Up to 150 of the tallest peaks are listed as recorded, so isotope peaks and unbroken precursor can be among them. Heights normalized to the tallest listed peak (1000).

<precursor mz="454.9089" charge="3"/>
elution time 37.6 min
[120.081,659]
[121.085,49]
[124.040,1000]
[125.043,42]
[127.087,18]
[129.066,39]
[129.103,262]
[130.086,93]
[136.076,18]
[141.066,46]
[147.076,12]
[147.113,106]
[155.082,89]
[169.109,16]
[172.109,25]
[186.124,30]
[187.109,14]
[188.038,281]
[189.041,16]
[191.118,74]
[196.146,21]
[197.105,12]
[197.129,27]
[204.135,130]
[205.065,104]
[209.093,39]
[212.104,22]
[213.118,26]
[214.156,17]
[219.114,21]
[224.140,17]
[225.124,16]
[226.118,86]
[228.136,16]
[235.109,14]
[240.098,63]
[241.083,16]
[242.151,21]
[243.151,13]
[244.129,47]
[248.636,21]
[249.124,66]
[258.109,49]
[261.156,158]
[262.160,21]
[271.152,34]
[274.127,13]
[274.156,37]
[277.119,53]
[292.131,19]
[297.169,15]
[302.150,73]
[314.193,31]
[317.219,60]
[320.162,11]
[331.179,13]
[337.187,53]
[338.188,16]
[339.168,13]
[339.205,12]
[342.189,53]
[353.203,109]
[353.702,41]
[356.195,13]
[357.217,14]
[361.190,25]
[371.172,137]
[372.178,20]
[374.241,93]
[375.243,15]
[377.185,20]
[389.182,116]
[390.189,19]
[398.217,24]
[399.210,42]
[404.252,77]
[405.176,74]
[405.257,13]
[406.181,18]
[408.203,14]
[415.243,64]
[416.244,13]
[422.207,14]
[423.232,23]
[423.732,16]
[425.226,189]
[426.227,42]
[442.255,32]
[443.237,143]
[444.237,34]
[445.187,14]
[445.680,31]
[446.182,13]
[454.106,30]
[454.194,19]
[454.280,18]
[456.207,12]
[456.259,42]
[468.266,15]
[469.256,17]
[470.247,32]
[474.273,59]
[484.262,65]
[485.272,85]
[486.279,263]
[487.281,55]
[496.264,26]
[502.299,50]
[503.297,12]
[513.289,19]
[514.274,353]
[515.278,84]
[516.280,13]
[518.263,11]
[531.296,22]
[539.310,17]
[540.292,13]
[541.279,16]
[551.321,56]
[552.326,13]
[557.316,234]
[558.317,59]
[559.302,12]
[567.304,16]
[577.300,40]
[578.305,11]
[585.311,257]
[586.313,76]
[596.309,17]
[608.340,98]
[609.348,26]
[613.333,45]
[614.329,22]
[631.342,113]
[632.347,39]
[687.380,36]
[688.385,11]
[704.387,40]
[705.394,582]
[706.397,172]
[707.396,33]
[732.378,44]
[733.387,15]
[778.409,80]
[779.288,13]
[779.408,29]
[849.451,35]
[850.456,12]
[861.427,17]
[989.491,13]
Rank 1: RGGATAAFEQLNK 99%
Calculated mass: 1361.7052 Da; Mass error: -0.2 ppm; Measured neutral mass: 1361.705 Da; Order not shown by the fragments: R1-G3
Annotation:
120.081	imm(F)
514.274	b6+
486.279	a6+
129.103	y1-H2O+
585.311	b7+
557.316	a7+
425.226	y7++
261.156	y2+
443.237	b5+
631.342	y5+
147.113	y1+
130.086	y1-NH3+
374.241	y3+
485.272	y4-NH3+
515.278	b6+ iso1
778.409	y6+
586.313	b7+ iso1
405.176	int(FEQ)
415.243	a5+
558.317	a7+ iso1
487.281	a6+ iso1
342.189	b4+
502.299	y4+
121.085	imm(F) iso1
244.129	y2-NH3+
613.333	y5-H2O+
732.378	b8+
704.387	a8+
632.347	y5+ iso1
849.451	y7+
444.237	b5+ iso1
271.152	b3+
314.193	a4+
779.408	y6+ iso1
496.264	b6-H2O+
213.118	b5-H2O++
248.636	b6-H2O++
262.160	y2+ iso1
406.181	int(FEQ) iso1
861.427	b9+
567.304	b7-H2O+
733.387	b8+ iso1
375.243	y3+ iso1
357.217	y3-NH3+
422.207	b9-H2O++
356.195	int(QLN)
989.491	b10+
416.244	a5+ iso1
516.280	b6+ iso2
850.456	y7+ iso1
197.105	b2-NH3+
518.263	int(FEQL)

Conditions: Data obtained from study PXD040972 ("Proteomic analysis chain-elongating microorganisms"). Conditions of this sample: organism: Clostridium kluyveri-dominated enrichment culture; material: cell pellet; medium: mineral medium. Digestion: trypsin. Note that the data were acquired on Q Exactive with HCD fragmentation.